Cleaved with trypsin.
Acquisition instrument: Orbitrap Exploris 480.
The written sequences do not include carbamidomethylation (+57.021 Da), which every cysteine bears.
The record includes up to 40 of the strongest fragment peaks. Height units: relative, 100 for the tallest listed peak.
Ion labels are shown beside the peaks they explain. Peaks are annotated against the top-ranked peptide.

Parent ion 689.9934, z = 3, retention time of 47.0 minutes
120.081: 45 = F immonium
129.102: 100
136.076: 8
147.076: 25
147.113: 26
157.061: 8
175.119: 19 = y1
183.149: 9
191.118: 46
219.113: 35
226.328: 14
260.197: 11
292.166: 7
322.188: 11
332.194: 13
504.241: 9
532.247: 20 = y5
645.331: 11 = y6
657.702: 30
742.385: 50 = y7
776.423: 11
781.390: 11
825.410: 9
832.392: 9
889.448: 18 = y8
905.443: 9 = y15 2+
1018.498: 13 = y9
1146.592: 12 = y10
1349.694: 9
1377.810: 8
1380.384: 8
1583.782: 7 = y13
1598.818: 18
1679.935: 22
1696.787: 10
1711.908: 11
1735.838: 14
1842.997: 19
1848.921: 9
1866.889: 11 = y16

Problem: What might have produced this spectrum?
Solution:
1. SNGPENWHKEFPIANGDR (99%)